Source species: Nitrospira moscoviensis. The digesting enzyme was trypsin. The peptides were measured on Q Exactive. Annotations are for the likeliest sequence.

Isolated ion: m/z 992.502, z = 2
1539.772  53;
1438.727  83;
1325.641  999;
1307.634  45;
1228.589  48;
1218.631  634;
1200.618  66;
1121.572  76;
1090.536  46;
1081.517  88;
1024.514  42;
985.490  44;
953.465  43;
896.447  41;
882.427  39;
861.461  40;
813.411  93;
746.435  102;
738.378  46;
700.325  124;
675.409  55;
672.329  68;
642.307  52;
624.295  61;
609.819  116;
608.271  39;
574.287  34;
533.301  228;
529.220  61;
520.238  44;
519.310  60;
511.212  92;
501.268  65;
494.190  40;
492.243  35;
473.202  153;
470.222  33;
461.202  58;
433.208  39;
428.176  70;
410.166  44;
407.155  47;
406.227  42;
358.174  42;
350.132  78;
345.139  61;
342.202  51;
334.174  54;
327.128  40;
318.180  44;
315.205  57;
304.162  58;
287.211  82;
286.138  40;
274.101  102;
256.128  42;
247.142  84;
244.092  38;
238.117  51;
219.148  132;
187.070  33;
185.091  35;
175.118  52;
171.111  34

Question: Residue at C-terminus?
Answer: Lysine, written K.

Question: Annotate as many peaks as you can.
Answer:
406.227,y4
519.310,y5 +L
675.409,y7 +GV
746.435,y8 +A
861.461,y9 +D
1024.514,y10 +Y
1121.572,y11 +P
1218.631,y12 +P
609.819,y12²⁺
247.142,b2 +FV
304.162,b3 +G
433.208,b4 +E
1200.618,y12-H2O
219.148,a2
244.092,internal DAG
286.138,internal VGE
334.174,internal YGL
350.132,internal GEY
358.174,internal PPY
407.155,internal GEYG
473.202,internal PPYD

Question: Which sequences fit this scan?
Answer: FVGEYGLPPYDAGVLTASK
Chance of being right: 99%
Further peaks fit a co-eluting peptide: TGDATTLPFGAASFDAVTSR, charge 2, m/z 992.98; its peaks: y1 175.118, b3 274.101, b4 345.139, y5 533.301, y8 882.427, y9 953.465, y11 1081.517, y12 1228.589, y13 1325.641, y14 1438.727, y15 1539.772